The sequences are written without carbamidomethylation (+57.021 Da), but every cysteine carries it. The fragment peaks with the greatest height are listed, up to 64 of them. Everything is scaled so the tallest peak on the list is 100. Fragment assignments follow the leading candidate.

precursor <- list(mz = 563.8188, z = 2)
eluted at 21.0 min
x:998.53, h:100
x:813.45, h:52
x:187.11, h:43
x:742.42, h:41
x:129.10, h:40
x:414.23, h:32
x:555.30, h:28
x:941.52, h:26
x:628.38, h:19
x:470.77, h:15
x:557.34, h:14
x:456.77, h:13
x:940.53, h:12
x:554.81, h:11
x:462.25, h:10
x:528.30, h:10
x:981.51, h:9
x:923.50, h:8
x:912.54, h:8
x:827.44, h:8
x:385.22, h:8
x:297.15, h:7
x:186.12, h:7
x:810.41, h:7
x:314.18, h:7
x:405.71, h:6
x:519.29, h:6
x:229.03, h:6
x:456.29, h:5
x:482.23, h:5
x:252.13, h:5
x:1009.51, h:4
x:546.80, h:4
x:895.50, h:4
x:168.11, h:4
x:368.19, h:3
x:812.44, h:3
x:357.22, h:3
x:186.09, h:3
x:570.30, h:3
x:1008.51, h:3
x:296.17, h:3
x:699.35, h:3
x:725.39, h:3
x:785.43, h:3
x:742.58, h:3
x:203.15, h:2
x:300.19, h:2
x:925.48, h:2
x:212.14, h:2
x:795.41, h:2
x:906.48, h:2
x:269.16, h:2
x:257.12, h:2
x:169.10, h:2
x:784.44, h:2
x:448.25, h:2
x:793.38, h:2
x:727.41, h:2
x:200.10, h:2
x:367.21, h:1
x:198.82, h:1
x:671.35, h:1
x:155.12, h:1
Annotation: 187.11 is y2 | 300.19 is y3 | 456.29 is y4 | 557.34 is y5 | 628.38 is y6 | 742.42 is y7 | 813.45 is y8 | 941.52 is y9 | 998.53 is y10 | 186.12 is b2 | 314.18 is b3 | 385.22 is b4 | 570.30 is b6 | 671.35 is b7 | 827.44 is b8 | 414.23 is b8++ | 940.53 is b9 | 470.77 is b9++ | 519.29 is b10++ | 725.39 is y7-NH3 | 981.51 is y10-NH3 | 168.11 is b2-H2O | 169.10 is b2-NH3 | 296.17 is b3-H2O | 297.15 is b3-NH3 | 367.21 is b4-H2O | 368.19 is b4-NH3 | 482.23 is b5-NH3 | 405.71 is b8-NH3++ | 923.50 is b9-NH3 | 462.25 is b9-NH3++ | 357.22 is a4 | 912.54 is a9 | 554.81 is precursor-H2O++ | 555.30 is precursor-NH3++ | 186.09 is GQ internal | 200.10 is QA internal | 257.12 is GQA internal
First choice: KGQANATRIPA
Match confidence: very strong
Elemental formula: C47H83N17O15
Calculated monoisotopic mass: 1125.6255 Da
Precursor error: -2.1 ppm
Bonds covered: 10 of 10
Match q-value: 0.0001
Protein's organism: Homo sapiens
Order not fixed by the main ion series: none

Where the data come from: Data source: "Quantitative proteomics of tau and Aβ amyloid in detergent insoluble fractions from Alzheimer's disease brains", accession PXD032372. Sample origin: Homo sapiens. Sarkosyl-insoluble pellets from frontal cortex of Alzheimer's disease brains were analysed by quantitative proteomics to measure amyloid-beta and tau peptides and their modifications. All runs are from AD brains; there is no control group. The digestion used Lys-N. Instrument and fragmentation method: Orbitrap Eclipse, HCD.